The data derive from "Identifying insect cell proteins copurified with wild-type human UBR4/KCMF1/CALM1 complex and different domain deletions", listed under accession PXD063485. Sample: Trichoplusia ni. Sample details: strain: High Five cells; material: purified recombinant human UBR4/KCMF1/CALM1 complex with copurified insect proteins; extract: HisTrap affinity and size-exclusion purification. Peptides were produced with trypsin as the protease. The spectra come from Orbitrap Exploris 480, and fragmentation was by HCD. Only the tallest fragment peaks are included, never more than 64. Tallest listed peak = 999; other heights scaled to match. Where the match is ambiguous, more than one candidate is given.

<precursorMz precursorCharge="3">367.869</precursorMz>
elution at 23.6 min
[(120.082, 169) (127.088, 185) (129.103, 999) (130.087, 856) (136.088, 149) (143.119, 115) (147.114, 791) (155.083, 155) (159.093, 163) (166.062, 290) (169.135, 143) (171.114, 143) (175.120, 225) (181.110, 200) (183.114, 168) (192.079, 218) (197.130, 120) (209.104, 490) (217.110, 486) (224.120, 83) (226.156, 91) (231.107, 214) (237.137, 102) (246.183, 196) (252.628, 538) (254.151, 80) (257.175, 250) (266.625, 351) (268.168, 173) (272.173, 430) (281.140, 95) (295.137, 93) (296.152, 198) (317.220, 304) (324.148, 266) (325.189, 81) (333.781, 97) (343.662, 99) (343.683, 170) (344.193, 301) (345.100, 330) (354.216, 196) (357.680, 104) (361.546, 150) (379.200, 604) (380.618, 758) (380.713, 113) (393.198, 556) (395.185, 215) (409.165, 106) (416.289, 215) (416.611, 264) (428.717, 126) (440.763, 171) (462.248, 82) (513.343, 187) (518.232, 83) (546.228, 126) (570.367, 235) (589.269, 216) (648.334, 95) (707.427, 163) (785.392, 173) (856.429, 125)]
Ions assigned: 129.103 y1-18; 130.087 y1-17; 147.114 y1; 159.093 imm. W; 181.110 a2; 209.104 b2; 246.183 y2; 254.151 int. GPV; 257.175 y5(2+); 266.625 b4(2+); 268.168 int. PVA; 295.137 b5(2+); 317.220 y3; 325.189 int. GPVA; 343.662 b6(2+); 344.193 y9(3+); 354.216 y7(2+); 393.198 b7(2+); 395.185 b3; 416.289 y4; 428.717 b8(2+); 513.343 y5; 518.232 int. HWHG; 570.367 y6; 589.269 b5; 707.427 y7; 785.392 b7; 856.429 b8
Call: AHWHGPVAVK
Estimated probability: 0.99
Close rivals: none close
Calculated mass: 1100.5879 Da; Bonds covered: 9 of 9; Organism: Trichoplusia ni; Neutral mass: 1100.585 Da; Order not fixed by the main ion series: none